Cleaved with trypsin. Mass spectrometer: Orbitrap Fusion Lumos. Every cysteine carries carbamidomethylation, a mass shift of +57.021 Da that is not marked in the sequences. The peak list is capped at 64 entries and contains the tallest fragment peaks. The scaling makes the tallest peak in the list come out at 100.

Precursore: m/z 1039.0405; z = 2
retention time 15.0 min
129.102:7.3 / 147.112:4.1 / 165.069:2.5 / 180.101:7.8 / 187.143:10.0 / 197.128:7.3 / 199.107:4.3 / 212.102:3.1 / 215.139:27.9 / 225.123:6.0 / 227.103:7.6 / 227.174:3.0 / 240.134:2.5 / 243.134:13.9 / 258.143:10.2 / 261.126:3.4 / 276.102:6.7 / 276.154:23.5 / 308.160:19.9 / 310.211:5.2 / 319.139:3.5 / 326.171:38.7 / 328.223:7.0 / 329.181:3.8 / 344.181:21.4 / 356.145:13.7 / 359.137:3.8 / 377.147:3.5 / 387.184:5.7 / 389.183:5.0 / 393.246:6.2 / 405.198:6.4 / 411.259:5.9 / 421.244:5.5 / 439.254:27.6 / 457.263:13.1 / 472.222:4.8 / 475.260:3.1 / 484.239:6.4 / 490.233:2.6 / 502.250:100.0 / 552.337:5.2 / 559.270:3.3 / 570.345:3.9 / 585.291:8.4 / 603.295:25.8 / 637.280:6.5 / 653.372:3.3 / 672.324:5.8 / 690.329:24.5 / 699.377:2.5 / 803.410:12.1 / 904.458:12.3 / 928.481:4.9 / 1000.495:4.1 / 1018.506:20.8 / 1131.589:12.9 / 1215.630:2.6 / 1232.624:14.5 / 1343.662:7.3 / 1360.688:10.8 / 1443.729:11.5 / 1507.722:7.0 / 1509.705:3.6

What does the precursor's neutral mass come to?
Using (m/z − 1.00728) × 2, the mass is 2076.066 Da.

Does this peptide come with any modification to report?
Yes, specifically oxidation on M6.

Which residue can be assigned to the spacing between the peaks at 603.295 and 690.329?
Gap of 87.034 observed, consistent with residue mass 87.032 for serine (S).

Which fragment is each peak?
147.11 is y1 +K | 276.15 is y2 +E | 405.20 is y3 +E | 502.25 is y4 +P | 603.30 is y5 +T | 690.33 is y6 +S | 803.41 is y7 +L | 904.46 is y8 +T | 1018.51 is y9 +N | 1131.59 is y10 +L | 1232.62 is y11 +T | 1360.69 is y12 +Q | 1507.72 is y13 +M[Oxidation] | 243.13 is b2 +EI | 344.18 is b3 +T | 457.26 is b4 +L | 570.35 is b5 +L | 129.10 is y1-H2O | 258.14 is y2-H2O | 387.18 is y3-H2O | 484.24 is y4-H2O | 585.29 is y5-H2O | 672.32 is y6-H2O | 1000.50 is y9-H2O | 1343.66 is y12-NH3 | 1443.73 is y13-CH4SO | 225.12 is b2-H2O | 326.17 is b3-H2O | 439.25 is b4-H2O | 552.34 is b5-H2O | 699.38 is b6-H2O | 928.48 is b8-H2O | 215.14 is a2 | 199.11 is int. TP | 227.10 is int. PE | 227.17 is int. LL | 261.13 is int. LM[Oxidation] | 276.10 is int. M[Oxidation]Q | 310.21 is int. ITL-H2O | 328.22 is int. ITL | 329.18 is int. TLN | 356.15 is int. PEE | 359.14 is int. M[Oxidation]QT-H2O | 377.15 is int. M[Oxidation]QT | 389.18 is int. LM[Oxidation]Q | 475.26 is int. TLLM[Oxidation] | 490.23 is int. LM[Oxidation]QT

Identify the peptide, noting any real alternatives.
EITLLM[Oxidation]QTLNTLSTPEEK
Estimated confidence: high

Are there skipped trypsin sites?
It has none.

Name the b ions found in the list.
b2, b3, b4 and b5.

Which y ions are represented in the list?
y1, y2, y3, y4, y5, y6, y7, y8, y9, y10, y11, y12 and y13.

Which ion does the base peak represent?
m/z 502.250 is identified as y4, representing the last 4 residues (PEEK), charge 1+.